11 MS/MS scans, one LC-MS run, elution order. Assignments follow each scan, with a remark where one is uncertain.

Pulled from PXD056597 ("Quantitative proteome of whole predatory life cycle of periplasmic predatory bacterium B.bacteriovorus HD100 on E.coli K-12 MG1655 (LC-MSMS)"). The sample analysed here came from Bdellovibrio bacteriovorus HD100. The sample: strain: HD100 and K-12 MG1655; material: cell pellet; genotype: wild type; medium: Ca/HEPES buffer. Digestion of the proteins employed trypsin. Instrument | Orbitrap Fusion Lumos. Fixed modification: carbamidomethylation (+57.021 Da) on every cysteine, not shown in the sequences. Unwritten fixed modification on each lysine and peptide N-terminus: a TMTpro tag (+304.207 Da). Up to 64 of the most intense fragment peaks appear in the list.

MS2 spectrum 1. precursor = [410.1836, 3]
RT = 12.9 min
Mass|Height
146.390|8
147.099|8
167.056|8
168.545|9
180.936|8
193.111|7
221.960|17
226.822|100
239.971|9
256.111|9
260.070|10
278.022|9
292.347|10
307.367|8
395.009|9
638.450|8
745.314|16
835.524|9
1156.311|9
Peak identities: none
Call: no peptide assigned
Precursor neutral mass: 1227.529 Da

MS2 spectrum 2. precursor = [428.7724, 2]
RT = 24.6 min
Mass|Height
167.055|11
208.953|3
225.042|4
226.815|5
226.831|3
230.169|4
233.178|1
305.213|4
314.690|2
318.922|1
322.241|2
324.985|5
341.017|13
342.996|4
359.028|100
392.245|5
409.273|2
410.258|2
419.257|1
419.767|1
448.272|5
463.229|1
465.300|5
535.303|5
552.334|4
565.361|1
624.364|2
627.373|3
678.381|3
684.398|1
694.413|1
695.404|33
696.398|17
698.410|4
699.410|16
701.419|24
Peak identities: none
Call: no confident match
Precursor neutral mass: 855.530 Da

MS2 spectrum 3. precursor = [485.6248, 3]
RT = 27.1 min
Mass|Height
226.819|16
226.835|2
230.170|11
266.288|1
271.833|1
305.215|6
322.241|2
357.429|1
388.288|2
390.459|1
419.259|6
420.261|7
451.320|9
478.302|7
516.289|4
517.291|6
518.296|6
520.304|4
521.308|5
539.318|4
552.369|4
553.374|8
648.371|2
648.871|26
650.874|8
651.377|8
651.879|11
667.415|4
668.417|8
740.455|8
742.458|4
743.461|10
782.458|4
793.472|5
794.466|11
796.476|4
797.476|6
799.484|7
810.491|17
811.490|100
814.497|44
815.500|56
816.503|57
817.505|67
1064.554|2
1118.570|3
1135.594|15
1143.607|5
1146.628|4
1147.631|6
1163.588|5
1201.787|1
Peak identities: none
Call: unknown
Precursor neutral mass: 1453.853 Da

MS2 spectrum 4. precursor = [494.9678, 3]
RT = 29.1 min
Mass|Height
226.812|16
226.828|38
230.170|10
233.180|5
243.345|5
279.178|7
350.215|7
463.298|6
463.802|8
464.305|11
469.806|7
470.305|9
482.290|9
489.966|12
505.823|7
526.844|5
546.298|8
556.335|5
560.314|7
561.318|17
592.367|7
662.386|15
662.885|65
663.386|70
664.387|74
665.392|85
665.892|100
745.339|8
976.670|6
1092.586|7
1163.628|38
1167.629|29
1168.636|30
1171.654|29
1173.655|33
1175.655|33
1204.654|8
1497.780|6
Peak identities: none
Call: not identified
Precursor neutral mass: 1481.882 Da

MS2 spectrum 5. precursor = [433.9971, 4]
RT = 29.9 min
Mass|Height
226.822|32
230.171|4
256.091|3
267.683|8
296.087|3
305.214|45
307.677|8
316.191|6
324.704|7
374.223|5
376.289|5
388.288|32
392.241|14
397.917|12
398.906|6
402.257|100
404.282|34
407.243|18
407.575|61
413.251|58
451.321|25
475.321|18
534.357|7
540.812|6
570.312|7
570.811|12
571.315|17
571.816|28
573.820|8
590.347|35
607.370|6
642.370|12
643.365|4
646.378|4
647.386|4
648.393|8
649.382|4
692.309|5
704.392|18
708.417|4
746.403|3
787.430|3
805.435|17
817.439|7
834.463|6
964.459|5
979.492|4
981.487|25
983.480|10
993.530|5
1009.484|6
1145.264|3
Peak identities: none
Call: no peptide assigned
Precursor neutral mass: 1731.959 Da

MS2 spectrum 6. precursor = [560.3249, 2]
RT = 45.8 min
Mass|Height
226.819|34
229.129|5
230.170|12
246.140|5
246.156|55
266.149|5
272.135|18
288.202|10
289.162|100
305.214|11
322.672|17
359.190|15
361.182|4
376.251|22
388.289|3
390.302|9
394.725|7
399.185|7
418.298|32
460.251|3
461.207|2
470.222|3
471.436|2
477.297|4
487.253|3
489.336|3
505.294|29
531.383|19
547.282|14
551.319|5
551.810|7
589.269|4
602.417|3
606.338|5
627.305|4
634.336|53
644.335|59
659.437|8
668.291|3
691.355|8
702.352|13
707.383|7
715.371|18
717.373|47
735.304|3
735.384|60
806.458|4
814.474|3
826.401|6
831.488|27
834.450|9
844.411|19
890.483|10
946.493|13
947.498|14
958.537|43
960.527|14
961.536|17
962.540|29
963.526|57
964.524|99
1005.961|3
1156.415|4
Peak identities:
mz,ion
289.162,y2
418.298,b1
831.488,b5
531.383,b2
272.135,y2-17
702.352,y6
305.214,whole tag
390.302,a1
659.437,b3
551.810,precursor-17^2
551.319,precursor-18^2
589.269,y5
461.207,y4
Call: LLQGDNR (doubtful)
Precursor neutral mass: 1118.635 Da

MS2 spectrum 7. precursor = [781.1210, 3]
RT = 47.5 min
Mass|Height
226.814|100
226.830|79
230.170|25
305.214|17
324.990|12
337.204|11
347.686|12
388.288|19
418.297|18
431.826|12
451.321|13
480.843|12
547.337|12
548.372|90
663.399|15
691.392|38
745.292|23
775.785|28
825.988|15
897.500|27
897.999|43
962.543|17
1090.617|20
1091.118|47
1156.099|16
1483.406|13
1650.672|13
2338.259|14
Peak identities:
mz,ion
548.372,y2
897.999,y11^2
691.392,b4
897.500,b11^2
418.297,b1
305.214,whole tag
962.543,y12^2
825.988,y9^2
663.399,a4
451.321,y1
547.337,b2
Call: LEGSPTNTQEKPK (leaning)
Precursor neutral mass: 2340.341 Da

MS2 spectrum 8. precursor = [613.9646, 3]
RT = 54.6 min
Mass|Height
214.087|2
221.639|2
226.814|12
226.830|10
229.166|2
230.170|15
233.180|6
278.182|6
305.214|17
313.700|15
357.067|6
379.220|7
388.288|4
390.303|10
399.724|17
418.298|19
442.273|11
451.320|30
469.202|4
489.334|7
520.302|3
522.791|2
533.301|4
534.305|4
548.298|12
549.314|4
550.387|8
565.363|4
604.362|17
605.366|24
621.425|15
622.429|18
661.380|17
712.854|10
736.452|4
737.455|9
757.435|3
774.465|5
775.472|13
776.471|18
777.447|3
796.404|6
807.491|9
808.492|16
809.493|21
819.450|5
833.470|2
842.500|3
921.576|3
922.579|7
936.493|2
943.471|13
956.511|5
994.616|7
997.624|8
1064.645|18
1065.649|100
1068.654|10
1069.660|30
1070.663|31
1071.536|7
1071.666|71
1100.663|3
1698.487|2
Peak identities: none
Call: none found
Precursor neutral mass: 1838.872 Da

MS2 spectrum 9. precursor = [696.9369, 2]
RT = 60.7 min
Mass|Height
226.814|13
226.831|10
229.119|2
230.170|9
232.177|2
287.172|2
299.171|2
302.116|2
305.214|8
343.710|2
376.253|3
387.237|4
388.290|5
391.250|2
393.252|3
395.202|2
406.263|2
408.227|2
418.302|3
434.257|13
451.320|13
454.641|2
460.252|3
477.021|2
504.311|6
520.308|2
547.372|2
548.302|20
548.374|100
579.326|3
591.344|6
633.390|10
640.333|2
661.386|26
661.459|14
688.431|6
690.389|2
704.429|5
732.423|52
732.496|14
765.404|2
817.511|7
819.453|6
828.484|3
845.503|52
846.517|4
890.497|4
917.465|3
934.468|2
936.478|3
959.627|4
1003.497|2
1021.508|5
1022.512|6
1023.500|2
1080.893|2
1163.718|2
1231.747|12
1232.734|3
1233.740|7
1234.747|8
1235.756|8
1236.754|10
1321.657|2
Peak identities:
mz,ion
548.374,y2
732.423,b4
845.503,b5
661.386,b3
548.302,b2
732.496,y4
661.459,y3
451.320,y1
434.257,b1
633.390,a3
305.214,whole tag
817.511,a5
688.431,precursor-17^2
704.429,a4
959.627,y6
828.484,b5-17
406.263,a1
299.171,internal NIA
520.308,a2
Call: ENIALPK (fairly confident)
Calculated mass: 1391.8633 Da | Bond coverage: 6 of 6 | Precursor neutral mass: 1391.859 Da

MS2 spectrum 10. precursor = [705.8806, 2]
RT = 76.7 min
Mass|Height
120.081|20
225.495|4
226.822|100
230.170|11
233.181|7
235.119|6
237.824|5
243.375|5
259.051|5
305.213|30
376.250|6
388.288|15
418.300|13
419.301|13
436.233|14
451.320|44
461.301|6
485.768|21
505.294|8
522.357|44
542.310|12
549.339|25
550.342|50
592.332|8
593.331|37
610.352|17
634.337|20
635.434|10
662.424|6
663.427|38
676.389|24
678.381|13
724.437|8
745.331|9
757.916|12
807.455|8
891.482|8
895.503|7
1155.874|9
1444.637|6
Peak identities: none
Call: no confident match
Precursor neutral mass: 1409.747 Da

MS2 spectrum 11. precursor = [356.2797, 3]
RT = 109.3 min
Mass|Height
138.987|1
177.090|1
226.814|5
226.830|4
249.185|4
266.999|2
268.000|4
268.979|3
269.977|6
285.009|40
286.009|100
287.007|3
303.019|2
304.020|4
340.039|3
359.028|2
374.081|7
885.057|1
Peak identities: none
Call: unassigned
Precursor neutral mass: 1065.817 Da